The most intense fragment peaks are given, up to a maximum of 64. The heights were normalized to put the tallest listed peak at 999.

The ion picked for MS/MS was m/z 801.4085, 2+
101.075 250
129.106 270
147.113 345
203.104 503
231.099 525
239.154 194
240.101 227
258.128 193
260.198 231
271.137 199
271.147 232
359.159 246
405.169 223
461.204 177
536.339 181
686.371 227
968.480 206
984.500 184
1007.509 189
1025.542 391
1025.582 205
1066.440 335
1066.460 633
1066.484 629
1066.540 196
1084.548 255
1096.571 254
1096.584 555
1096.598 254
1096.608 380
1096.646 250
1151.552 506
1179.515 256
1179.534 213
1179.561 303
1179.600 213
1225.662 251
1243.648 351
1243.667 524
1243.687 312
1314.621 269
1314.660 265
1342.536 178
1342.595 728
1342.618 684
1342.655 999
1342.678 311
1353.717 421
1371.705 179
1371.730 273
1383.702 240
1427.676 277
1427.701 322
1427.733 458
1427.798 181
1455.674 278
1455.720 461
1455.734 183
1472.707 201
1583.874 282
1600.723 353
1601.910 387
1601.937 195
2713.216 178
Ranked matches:
1) TEQFASMRDLYIK - high
Modifications: none | Formula: C71H112N18O22S | Theoretical neutral mass: 1600.7919 Da | Matched intensity: 37% | Cleavages seen: 8 of 12 | Precursor neutral mass: 1600.802 Da
Fragment matches: b11 = 1342.618, b9 = 1066.460, y9 = 1096.584, b2 = 231.099, a10 = 1151.552, a2 = 203.104, y11-H2O = 1353.717, y8 = 1025.542, y10 = 1243.648, y1 = 147.113, a12 = 1427.701, b12 = 1455.674, a11 = 1314.621, y10-H2O = 1225.662, b3 = 359.159, y2 = 260.198, y11^2 = 686.371, b10 = 1179.534, y8-H2O = 1007.509, y4 = 536.339, y11 = 1371.705

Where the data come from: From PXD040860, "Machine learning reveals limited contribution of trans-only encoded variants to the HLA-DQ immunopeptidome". This sample is of Homo sapiens origin. The sample: run type: fraction series; strain: IHW09063; material: HLA-homozygous B lymphoblastoid cells; medium: RPMI with 15% fetal bovine serum and sodium pyruvate; extract: HLA-DQ-bound peptides (SPVL3 antibody affinity eluate); fraction: RP-HPLC fraction 21. Protease digestion: not performed. Acquisition instrument: TripleTOF 5600.